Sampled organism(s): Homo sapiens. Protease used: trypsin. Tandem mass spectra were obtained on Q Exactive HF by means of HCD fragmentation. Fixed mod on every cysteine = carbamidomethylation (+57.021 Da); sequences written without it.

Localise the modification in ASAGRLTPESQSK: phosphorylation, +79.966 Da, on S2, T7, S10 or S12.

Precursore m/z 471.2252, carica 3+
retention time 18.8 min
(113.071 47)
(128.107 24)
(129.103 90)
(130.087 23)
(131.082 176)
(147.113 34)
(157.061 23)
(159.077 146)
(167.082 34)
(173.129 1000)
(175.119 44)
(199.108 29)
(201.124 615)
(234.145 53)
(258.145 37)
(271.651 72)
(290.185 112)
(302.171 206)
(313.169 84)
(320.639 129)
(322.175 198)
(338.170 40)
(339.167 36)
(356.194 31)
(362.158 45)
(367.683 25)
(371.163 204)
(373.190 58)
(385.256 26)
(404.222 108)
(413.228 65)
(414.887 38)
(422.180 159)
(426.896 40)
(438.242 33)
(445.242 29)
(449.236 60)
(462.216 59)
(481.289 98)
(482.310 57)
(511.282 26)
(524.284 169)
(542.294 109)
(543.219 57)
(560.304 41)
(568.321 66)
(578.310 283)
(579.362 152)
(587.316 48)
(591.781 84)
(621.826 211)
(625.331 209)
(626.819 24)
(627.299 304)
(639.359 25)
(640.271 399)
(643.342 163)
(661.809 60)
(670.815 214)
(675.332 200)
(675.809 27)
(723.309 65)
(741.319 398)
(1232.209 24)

The peptide is ASAGRLT(+79.97)PESQSK, with the modification on T7. ion(s): y6^2 at 338.170, y4 at 449.236 and y6 at 675.332 | fits: T7 | does not fit: S10. The ion evidence from b2 at 159.077, y10^2 at 591.781 and y11^2 at 627.299 matches a modified T7 and not a modification on S2. The assignment to T7 agrees with y2 at 234.145, y4 at 449.236 and y6 at 675.332, while the assignment to S12 does not.

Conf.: almost certain
Assigned peaks:
y1-H2O	129.103
y1-NH3	130.087
a2	131.082
y1	147.113
b2	159.077
y2	234.145
y6^2	338.170
y4	449.236
y11-H3PO4^2	578.310
y10^2	591.781
y12-H3PO4^2	621.826
y11^2	627.299
b7-H3PO4	639.359
y12-H2O^2	661.809
y12^2	670.815
y6	675.332